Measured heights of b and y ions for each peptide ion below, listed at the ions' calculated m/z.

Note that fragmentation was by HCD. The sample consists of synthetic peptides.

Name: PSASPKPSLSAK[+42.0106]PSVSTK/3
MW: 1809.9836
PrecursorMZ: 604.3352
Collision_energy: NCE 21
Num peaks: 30
147.1128 2 y1
185.0921 10 b2
256.1292 4 b3
309.6765 15 y6 2+
335.1925 1 y3
343.1612 7 b4
394.7292 8 y7 2+
430.2478 10 y8 2+
433.2425 10 b9 2+
473.7638 14 y9 2+
476.7585 10 b10 2+
512.2771 13 b11 2+
521.2930 1 y5
530.3058 1 y10 2+
568.3090 3 b6
597.3299 88 b12 2+
618.3457 100 y6
622.3483 9 y12 2+
734.9221 19 y14 2+
738.9065 2 b15 2+
778.4381 15 y15 2+
788.4512 14 y7
813.9567 30 y16 2+
857.4727 32 y17 2+
859.4883 11 y8
865.4778 10 b9
946.5204 10 y9
952.5098 8 b10
1023.5469 4 b11
1193.6525 6 b12

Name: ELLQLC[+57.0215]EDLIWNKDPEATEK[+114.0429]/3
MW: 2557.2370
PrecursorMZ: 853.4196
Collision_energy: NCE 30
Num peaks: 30
243.1339 100 b2
261.1557 100 y1
356.2180 18 b3
390.1983 29 y2
484.2766 21 b4
491.2460 43 y3
516.2538 4 y8 2+
562.2831 23 y4
573.2753 5 y9 2+
597.3607 7 b5
666.3149 14 y10 2+
691.3257 6 y5
722.8570 6 y11 2+
779.3990 4 y12 2+
788.3785 77 y6
836.9125 5 y13 2+
886.4339 5 b7
901.4338 9 y14 2+
903.4054 17 y7
981.4491 47 y15 2+
1001.4608 6 b8
1031.5004 21 y8
1037.9911 36 y16 2+
1102.0204 15 y17 2+
1114.5449 6 b9
1145.5433 27 y9
1158.5625 5 y18 2+
1331.6227 42 y10
1444.7067 10 y11
1557.7908 3 y12

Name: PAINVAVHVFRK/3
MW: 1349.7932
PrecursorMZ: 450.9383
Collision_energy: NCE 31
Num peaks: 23
147.1128 100 y1
169.0972 85 b2
282.1812 17 b3
303.2139 6 y2
343.7085 56 y5 2+
393.2427 20 y6 2+
396.2242 22 b4
401.7321 18 b8 2+
428.7612 26 y7 2+
450.2823 58 y3
478.2954 19 y8 2+
495.2926 33 b5
535.3169 78 y9 2+
549.3508 56 y4
566.3297 26 b6
591.8589 97 y10 2+
627.3775 93 y11 2+
665.3981 7 b7
686.4097 76 y5
785.4781 41 y6
856.5152 50 y7
955.5836 12 y8
1069.6265 15 y9

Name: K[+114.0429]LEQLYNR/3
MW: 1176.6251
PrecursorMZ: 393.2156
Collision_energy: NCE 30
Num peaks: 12
175.1190 28 y1
226.6162 3 y3 2+
289.1619 30 y2
356.2292 19 b2
445.2425 4 b6 2+
452.2252 100 y3
485.2718 22 b3
565.3093 47 y4
613.3304 16 b4
693.3679 16 y5
726.4145 2 b5
822.4105 4 y6

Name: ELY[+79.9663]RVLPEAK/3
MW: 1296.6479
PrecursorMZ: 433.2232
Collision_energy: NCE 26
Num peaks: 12
147.1128 6 y1
218.1499 35 y2
222.6263 14 y4 2+
347.1925 5 y3
371.1702 1 b5 2+
406.7531 1 y7 2+
444.2453 100 y4
528.2679 18 y8 2+
557.3293 5 y5
584.8099 7 y9 2+
741.3331 2 b5
854.4172 1 b6

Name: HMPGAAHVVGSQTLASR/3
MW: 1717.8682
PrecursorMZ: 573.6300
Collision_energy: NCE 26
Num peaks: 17
269.1067 41 b2
333.1881 1 y3
351.6606 32 b7 2+
401.1949 25 b8 2+
450.7291 10 b9 2+
479.2398 2 b10 2+
509.2880 1 y10 2+
547.3198 3 y5
565.2551 8 b6
577.8174 5 y11 2+
675.3784 3 y6
702.3140 4 b7
725.8917 100 y15 2+
791.4119 9 y16 2+
819.4319 21 y8
918.5003 30 y9
1017.5687 9 y10

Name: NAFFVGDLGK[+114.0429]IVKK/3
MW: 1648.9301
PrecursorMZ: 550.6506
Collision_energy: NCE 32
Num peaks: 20
147.1128 62 y1
186.0873 40 b2
275.2078 22 y2
333.1557 37 b3
374.2762 10 y3
450.3055 24 y7 2+
487.3603 9 y4
507.8189 10 y8 2+
536.3297 76 y9 2+
585.8639 87 y10 2+
659.3981 100 y11 2+
729.4981 5 y5
732.9323 79 y12 2+
752.4196 4 b13 2+
768.4509 27 y13 2+
786.5196 37 y6
899.6036 20 y7
1014.6306 13 y8
1071.6521 72 y9
1170.7205 22 y10

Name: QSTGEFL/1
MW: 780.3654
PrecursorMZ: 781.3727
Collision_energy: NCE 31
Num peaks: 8
132.1019 13 y1
216.0979 49 b2
279.1703 100 y2
317.1456 23 b3
374.1670 12 b4
503.2096 27 b5
566.2820 11 y5
650.2780 22 b6

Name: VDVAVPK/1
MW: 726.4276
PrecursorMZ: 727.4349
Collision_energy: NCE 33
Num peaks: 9
147.1128 7 y1
215.1026 9 b2
244.1656 99 y2
314.1711 65 b3
343.2340 9 y3
385.2082 100 b4
414.2711 3 y4
484.2766 11 b5
513.3395 7 y5